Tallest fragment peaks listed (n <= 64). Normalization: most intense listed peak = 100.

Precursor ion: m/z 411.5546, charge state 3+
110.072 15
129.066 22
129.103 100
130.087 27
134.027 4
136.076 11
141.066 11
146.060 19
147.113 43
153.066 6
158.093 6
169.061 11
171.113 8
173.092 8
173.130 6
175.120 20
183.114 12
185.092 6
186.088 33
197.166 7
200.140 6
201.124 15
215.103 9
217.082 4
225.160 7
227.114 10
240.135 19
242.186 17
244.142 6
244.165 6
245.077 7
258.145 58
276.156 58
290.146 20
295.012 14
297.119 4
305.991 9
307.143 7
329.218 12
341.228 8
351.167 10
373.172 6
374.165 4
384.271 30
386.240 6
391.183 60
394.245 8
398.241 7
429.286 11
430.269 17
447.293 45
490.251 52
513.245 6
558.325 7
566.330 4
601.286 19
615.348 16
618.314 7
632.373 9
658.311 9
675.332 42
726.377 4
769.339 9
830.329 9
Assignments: 147.11: y1 | 276.16: y2 | 391.18: y3 | 490.25: y4 | 618.31: y5 | 675.33: y6 | 242.19: b2 | 329.22: b3 | 430.27: b4 | 558.33: b5 | 615.35: b6 | 129.10: y1-H2O | 130.09: y1-NH3 | 258.15: y2-H2O | 373.17: y3-H2O | 601.29: y5-NH3 | 658.31: y6-NH3 | 225.16: b2-NH3 | 726.38: b7-NH3 | 158.09: int(QG-CO) | 173.13: int(LS-CO) | 183.11: int(LS-H2O) | 186.09: int(QG) | 201.12: int(LS) | 215.10: int(VD) | 217.08: int(DE-CO) | 245.08: int(DE) | 374.17: int(STQG)
Potential peptides:
1) KLSTQGQVDEK, probability 99%
Modifications: none; Molecular formula: C51H89N15O20; Precursor mass error: +0.9 ppm; Intensity explained: 62%; Cleavages seen: 9 of 10; Species: Homo sapiens; Measured neutral mass: 1231.642 Da; Residues whose order the peaks leave open: K1-L2

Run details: Taxon: Homo sapiens. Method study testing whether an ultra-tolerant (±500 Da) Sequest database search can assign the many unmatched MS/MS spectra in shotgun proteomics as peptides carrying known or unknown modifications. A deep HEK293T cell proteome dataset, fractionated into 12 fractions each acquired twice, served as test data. Conditions of this sample: strain: HEK293T; material: cells; method: Q Exactive, data-dependent MS/MS. Cleaved with trypsin. These are HCD spectra.